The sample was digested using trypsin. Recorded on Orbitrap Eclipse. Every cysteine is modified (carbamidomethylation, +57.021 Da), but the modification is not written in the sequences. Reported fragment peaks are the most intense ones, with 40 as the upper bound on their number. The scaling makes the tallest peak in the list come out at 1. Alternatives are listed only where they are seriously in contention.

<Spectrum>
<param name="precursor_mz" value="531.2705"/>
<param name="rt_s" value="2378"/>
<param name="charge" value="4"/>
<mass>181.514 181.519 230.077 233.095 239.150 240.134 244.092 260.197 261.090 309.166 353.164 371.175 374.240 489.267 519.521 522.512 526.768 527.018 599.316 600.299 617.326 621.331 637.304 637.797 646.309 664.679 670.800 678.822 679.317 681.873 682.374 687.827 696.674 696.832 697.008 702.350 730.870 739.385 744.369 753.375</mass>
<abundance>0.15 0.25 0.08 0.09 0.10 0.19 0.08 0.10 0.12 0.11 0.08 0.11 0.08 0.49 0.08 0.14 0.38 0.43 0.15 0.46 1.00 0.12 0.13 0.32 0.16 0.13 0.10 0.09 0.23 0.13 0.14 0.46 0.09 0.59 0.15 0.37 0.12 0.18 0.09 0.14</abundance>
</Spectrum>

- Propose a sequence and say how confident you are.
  {"QKMEQDFRIDTLQDNLK": "99%"}

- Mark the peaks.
  260.197 is y(2), 374.240 is y(3), 489.267 is y(4), 617.326 is y(5), 309.166 is y(5)^2+, 681.873 is y(11)^2+, 739.385 is y(12)^2+, 646.309 is b(10)^2+, 696.832 is b(11)^2+, 753.375 is b(12)^2+, 599.316 is y(5)-18, 600.299 is y(5)-17, 730.870 is y(12)-17^2+, 239.150 is b(2)-18, 240.134 is b(2)-17, 371.175 is b(3)-17, 637.304 is b(10)-18^2+, 637.797 is b(10)-17^2+, 687.827 is b(11)-18^2+, 744.369 is b(12)-18^2+, 526.768 is precursor-18^4+, 527.018 is precursor-17^4+, 230.077 is int DN, 233.095 is int ME-28, 244.092 is int QD, 261.090 is int ME, 682.374 is y(11)^2+ 13C